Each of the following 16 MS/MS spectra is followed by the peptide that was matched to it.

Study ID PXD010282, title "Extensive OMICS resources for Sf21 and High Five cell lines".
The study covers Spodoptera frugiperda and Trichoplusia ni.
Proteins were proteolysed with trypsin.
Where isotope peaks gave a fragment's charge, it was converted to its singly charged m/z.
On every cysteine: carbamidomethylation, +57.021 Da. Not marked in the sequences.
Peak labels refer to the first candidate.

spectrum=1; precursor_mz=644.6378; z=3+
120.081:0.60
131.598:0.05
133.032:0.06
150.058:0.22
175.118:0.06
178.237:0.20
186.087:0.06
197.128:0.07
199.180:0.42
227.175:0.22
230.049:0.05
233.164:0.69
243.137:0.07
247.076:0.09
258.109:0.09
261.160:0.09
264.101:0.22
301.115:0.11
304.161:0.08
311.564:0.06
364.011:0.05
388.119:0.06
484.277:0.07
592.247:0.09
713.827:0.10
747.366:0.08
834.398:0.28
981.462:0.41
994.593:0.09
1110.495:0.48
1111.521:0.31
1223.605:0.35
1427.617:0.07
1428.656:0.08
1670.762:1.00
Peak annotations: 120.08 (imm(F)), 175.12 (y1), 233.16 (a2), 261.16 (b2), 304.16 (y2), 747.37 (y6), 834.40 (y7), 981.46 (y8), 1110.50 (y9), 1223.61 (y10)
Match: FIGQ(+0.98)DFIEFSGKEEER (good)

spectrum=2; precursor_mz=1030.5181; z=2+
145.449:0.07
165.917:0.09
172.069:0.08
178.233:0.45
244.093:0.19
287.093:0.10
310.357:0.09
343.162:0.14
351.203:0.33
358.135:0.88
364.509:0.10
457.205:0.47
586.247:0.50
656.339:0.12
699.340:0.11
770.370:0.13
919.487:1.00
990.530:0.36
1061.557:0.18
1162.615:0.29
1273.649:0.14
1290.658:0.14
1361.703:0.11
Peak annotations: 172.07 (b2), 244.09 (GGE internal), 343.16 (GGEV internal), 351.20 (y3), 358.14 (b4), 457.21 (b5), 586.25 (b6), 699.34 (b7), 770.37 (b8), 919.49 (y9), 990.53 (y10), 1061.56 (y11), 1162.62 (y12), 1273.65 (y13-NH3), 1290.66 (y13), 1361.70 (y14)
Match: (+43.01)-AGGEVELAQTAAPAADTIFGK (good)

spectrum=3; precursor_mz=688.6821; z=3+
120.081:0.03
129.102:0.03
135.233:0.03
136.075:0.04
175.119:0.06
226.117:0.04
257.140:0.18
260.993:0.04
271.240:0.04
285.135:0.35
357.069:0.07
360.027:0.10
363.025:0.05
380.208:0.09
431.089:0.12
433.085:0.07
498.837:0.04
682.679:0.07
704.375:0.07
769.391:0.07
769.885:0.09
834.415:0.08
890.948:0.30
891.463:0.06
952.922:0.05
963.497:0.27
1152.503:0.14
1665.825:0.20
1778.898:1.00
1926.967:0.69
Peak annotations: 120.08 (imm(F)), 175.12 (y1), 257.14 (a2), 285.14 (b2), 380.21 (b3-H2O), 682.68 (precursor-NH3³⁺), 704.38 (y6), 769.39 (y14²⁺), 963.50 (y17²⁺), 1665.83 (y15), 1778.90 (y16)
Match: HFLQSSSESSLRPGEFVR picked at isotope +1 (good)

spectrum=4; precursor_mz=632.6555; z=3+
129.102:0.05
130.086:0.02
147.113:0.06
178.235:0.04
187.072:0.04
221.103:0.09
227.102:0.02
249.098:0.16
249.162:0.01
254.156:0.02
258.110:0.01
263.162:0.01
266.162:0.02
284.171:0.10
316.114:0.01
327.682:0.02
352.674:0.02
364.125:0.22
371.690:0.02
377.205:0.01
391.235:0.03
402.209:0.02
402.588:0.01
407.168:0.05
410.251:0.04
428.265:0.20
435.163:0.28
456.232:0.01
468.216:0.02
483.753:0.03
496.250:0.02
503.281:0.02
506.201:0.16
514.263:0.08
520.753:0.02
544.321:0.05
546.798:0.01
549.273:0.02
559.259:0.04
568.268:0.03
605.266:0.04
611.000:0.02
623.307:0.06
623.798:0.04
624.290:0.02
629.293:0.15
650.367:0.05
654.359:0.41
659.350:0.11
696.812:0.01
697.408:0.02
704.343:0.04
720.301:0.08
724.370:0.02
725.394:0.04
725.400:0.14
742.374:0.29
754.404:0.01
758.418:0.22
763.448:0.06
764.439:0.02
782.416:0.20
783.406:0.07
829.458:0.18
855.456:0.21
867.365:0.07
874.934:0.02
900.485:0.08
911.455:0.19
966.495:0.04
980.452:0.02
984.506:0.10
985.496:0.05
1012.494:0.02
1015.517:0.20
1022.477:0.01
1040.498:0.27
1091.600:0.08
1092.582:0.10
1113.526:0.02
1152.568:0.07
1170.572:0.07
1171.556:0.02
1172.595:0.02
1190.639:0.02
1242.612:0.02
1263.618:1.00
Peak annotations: 129.10 (y1-H2O), 130.09 (y1-NH3), 147.11 (y1), 254.16 (b5-H2O²⁺), 258.11 (EAG internal), 263.16 (b5²⁺), 316.11 (GEE internal), 327.68 (b6²⁺), 371.69 (y6²⁺), 377.21 (y3), 410.25 (b4-H2O), 428.27 (b4), 456.23 (b9²⁺), 483.75 (y8-H2O²⁺), 496.25 (y4-H2O), 514.26 (y4), 520.75 (b10²⁺), 629.29 (y5), 654.36 (b6), 724.37 (y6-H2O), 725.39 (b7), 742.37 (y6), 782.42 (b8), 855.46 (y7), 874.93 (b16²⁺), 911.46 (b9), 966.50 (y8-H2O), 984.51 (y8), 1022.48 (b10-H2O), 1040.50 (b10), 1113.53 (y9), 1152.57 (y10-H2O), 1170.57 (y10)
Match: RALSPEAGEEIIDHTEK picked at isotope +1 (firm)

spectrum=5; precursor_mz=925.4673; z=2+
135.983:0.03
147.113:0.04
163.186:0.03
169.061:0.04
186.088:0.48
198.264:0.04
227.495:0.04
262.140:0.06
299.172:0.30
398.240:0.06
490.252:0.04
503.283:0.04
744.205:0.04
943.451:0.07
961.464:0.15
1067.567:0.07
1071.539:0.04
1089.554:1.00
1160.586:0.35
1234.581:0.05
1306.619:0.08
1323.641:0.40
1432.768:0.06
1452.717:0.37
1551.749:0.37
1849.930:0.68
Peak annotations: 147.11 (y1), 169.06 (b2-NH3), 186.09 (b2), 262.14 (y2), 299.17 (b3), 398.24 (b4), 503.28 (y4), 1071.54 (y9-H2O), 1089.55 (y9), 1160.59 (y10), 1234.58 (b11), 1306.62 (y11-NH3), 1849.93 (precursor)
Match: GQLVEYAPPEQLLQDK and a sodium ion in place of a proton (+21.982 Da), position not fixed by the fragments (good)

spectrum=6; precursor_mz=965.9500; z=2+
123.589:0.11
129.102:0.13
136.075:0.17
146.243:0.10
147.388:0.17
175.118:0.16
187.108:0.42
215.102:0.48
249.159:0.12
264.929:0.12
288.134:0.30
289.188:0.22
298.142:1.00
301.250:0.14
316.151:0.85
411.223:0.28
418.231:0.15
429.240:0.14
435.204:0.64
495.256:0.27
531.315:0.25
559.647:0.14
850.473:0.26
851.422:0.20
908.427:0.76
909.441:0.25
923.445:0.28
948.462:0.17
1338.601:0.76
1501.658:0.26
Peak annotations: 129.10 (y1-H2O), 136.08 (imm(Y)), 187.11 (a2), 215.10 (b2), 298.14 (b3-H2O), 316.15 (b3), 411.22 (b4-H2O), 429.24 (b4), 495.26 (y4), 851.42 (y7), 908.43 (y8), 1338.60 (y12), 1501.66 (y13)
Match: DVTLYTDDVGPQMYNAK picked at isotope +1 (good)

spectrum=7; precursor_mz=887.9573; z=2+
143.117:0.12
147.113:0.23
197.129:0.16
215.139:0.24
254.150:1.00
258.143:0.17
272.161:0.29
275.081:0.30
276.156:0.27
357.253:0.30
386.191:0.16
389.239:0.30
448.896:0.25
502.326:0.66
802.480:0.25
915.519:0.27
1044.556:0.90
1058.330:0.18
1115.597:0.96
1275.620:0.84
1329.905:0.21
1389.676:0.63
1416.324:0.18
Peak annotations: 147.11 (y1), 197.13 (b2-H2O), 215.14 (b2), 254.15 (b3-H2O), 258.14 (y2-H2O), 272.16 (b3), 275.08 (NC internal), 276.16 (y2), 389.24 (y3), 502.33 (y4), 915.52 (y8), 1044.56 (y9), 1115.60 (y10), 1275.62 (y11), 1389.68 (y12)
Match: LTGLNCAENGEILLEK picked at isotope +1 (firm)

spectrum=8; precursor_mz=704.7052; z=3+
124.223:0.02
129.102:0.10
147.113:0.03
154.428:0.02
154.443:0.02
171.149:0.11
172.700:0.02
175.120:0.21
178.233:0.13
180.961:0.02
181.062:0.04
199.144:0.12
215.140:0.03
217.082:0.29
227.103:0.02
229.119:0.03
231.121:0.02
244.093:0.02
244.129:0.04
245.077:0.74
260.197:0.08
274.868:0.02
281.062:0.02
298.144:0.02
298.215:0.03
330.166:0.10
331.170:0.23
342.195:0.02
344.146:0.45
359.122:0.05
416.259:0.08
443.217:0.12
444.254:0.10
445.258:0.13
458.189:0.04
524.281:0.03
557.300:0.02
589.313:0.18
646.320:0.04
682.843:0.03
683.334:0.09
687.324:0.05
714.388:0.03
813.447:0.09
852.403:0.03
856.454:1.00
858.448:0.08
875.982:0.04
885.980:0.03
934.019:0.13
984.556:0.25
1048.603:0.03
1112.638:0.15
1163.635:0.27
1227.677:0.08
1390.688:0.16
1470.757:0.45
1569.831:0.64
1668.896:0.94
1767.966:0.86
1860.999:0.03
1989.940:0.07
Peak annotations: 171.15 (VV-CO internal), 175.12 (y1), 199.14 (VV internal), 217.08 (a2), 229.12 (EV internal), 244.09 (NE internal), 244.13 (DK internal), 245.08 (b2), 298.22 (VVV internal), 344.15 (b3), 359.12 (NED internal), 443.22 (b4), 458.19 (VNED internal), 646.32 (y5), 856.45 (y7), 875.98 (y15-NH3²⁺), 934.02 (y16²⁺), 984.56 (y8), 1112.64 (y9), 1227.68 (y10), 1470.76 (y12), 1569.83 (y13), 1668.90 (y14), 1767.97 (y15)
Match: DEVVVVNEDKKPIENVER picked at isotope +1 (firm)

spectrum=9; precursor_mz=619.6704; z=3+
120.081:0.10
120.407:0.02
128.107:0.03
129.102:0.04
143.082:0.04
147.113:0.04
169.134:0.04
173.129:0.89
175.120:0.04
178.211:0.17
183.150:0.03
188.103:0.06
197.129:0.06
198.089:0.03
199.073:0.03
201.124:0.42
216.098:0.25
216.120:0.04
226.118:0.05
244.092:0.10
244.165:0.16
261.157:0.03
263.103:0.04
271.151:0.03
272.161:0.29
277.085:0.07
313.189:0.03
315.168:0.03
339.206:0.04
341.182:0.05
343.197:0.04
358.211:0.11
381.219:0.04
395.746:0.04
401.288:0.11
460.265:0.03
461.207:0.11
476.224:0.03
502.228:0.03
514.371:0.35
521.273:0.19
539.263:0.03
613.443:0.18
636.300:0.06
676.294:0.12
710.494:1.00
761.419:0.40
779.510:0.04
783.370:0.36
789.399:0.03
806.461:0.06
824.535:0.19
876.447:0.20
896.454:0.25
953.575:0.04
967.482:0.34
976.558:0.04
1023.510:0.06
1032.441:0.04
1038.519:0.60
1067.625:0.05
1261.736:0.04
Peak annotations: 175.12 (y1), 188.10 (a2), 198.09 (b2-H2O), 199.07 (b2-NH3), 216.10 (b2), 401.29 (y3), 461.21 (IM(+15.99)EA internal), 476.22 (b4), 514.37 (y4), 613.44 (y5), 676.29 (b6), 710.49 (y6), 824.54 (y7), 953.58 (y8), 1067.63 (y9)
Match: SQIM(+15.99)EAINENPVIIIR picked at isotope +1 (firm)

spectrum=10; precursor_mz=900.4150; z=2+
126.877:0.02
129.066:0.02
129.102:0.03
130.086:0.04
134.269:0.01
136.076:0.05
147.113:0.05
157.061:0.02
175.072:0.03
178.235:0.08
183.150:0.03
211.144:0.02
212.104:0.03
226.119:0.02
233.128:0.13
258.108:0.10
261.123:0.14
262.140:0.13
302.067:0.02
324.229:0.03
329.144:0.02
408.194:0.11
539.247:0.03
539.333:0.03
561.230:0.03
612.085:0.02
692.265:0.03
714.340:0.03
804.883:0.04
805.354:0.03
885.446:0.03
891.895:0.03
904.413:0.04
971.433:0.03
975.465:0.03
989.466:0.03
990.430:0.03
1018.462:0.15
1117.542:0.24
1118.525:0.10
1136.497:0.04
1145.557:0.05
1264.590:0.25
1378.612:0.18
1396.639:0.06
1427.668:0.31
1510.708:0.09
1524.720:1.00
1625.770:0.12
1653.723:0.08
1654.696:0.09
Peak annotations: 129.10 (y1-H2O), 130.09 (y1-NH3), 136.08 (imm(Y)), 147.11 (y1), 157.06 (b2-H2O), 175.07 (b2), 233.13 (PY-CO internal), 258.11 (b3-H2O), 261.12 (PY internal), 408.19 (PYF internal), 561.23 (y5), 692.27 (y6), 714.34 (y12²⁺), 804.88 (y14-NH3²⁺), 805.35 (y7), 891.90 (precursor-NH3²⁺), 904.41 (y8), 1018.46 (y9), 1117.54 (y10), 1264.59 (y11), 1427.67 (y12), 1524.72 (y13), 1625.77 (y14), 1653.72 (b15)
Match: SSTPYFVNVLMGGYDK, carrying a sodium ion in place of a proton (+21.982 Da) at an undetermined site (good)

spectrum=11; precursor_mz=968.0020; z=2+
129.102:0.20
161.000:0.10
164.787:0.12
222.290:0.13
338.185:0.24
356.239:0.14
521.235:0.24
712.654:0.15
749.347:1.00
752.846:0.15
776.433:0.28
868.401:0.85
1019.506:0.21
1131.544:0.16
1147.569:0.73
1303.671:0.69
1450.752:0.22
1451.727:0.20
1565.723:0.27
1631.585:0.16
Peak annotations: 338.19 (y2), 776.43 (y6), 1019.51 (y8), 1147.57 (y9), 1303.67 (y11), 1450.75 (y12), 1451.73 (b13-NH3)
Match: KIQDFGVQNEPVLEYR (good)

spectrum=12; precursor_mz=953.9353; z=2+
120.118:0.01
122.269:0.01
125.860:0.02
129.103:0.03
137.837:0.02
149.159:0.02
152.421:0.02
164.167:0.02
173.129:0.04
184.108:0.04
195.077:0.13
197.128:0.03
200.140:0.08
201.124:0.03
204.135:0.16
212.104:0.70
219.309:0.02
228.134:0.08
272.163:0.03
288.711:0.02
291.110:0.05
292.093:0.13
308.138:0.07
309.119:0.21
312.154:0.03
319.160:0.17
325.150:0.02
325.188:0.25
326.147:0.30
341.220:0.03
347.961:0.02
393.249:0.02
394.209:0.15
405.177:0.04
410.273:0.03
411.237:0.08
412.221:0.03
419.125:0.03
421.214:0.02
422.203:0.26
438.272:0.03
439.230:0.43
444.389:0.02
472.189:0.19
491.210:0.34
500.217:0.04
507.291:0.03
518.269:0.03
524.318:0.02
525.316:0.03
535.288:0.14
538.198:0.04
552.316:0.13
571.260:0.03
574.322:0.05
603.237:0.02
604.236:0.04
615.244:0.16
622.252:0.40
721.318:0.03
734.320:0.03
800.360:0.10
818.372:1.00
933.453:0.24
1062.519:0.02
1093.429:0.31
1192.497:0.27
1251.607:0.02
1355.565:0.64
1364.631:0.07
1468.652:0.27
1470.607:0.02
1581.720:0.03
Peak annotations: 129.10 (y1-H2O), 184.11 (a2), 195.08 (b2-NH3), 197.13 (PV internal), 200.14 (NL-CO internal), 204.14 (y2), 212.10 (b2), 228.13 (NL internal), 308.14 (b3-H2O), 309.12 (b3-NH3), 312.15 (DPV internal), 319.16 (y3), 325.19 (PNL internal), 326.15 (b3), 341.22 (NLI internal), 411.24 (a4), 419.13 (MGDN(+0.98) internal), 422.20 (b4-NH3), 438.27 (PNLI internal), 439.23 (b4), 472.19 (VCDP internal), 491.21 (y5), 500.22 (PVMGD internal), 524.32 (a5), 535.29 (b5-NH3), 538.20 (YVCD internal), 552.32 (b5), 604.24 (y6-H2O), 615.24 (PVMGDN(+0.98) internal), 622.25 (y6), 721.32 (y7), 800.36 (y8-H2O), 818.37 (y8), 1093.43 (y10), 1192.50 (y11), 1355.57 (y12), 1468.65 (y13), 1581.72 (y14)
Match: NPNLIYVCDPVMGDN(+0.98)GK (firm)

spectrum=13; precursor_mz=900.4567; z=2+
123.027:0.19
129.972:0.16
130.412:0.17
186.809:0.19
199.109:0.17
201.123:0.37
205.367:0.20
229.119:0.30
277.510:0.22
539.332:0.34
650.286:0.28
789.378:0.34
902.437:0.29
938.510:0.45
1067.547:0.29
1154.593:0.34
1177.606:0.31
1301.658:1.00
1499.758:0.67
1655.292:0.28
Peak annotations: 199.11 (PT internal), 201.12 (a2), 229.12 (b2), 938.51 (y8), 1067.55 (y9), 1154.59 (y10), 1301.66 (y11), 1499.76 (y13)
Match: DLAPTFSESFSPFVVR picked at isotope +1 (good)

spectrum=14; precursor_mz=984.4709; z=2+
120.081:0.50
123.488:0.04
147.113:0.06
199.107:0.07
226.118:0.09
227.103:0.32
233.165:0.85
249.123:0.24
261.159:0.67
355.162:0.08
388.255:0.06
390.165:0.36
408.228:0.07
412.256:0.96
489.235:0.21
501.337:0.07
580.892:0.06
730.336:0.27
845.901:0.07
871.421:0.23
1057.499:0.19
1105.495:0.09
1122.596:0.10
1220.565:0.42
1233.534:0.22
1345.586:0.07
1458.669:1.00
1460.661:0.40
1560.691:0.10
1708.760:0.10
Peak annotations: 120.08 (imm(F)), 147.11 (y1), 199.11 (TP internal), 226.12 (PQ internal), 233.17 (a2), 249.12 (FT internal), 261.16 (b2), 355.16 (PQE internal), 388.26 (y3), 408.23 (b3), 501.34 (y4), 1233.53 (y10), 1458.67 (y12)
Match: FIFTPQEDDDEELQLK picked at isotope +1 (good)

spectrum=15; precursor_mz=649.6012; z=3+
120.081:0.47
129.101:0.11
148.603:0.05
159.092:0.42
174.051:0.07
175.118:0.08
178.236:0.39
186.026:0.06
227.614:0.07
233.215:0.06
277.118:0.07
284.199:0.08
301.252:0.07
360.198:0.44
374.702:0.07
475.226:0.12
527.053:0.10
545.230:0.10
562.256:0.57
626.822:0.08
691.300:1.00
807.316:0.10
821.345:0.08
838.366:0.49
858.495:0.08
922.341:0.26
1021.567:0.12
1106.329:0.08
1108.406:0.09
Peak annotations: 120.08 (imm(F)), 159.09 (imm(W)), 175.12 (y1), 277.12 (EF internal), 360.20 (y3), 475.23 (y4), 562.26 (y5), 691.30 (y6), 807.32 (b7), 821.35 (y7-NH3), 838.37 (y7), 922.34 (b8), 1108.41 (b9)
Match: DKDGEFDDWFESDGQR picked at isotope +1 (firm)

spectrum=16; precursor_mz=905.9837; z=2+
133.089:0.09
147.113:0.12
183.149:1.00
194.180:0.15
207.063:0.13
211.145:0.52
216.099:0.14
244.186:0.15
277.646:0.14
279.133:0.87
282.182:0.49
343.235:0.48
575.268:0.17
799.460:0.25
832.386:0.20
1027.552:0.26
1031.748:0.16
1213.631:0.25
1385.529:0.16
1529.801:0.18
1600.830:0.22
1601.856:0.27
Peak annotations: 147.11 (y1), 183.15 (a2), 211.15 (b2), 216.10 (TN internal), 282.18 (b3), 343.24 (y3), 799.46 (y7), 1027.55 (y9), 1213.63 (y10), 1529.80 (y13), 1600.83 (y14)
Match: PIATTNWEVVEVEPVK (good)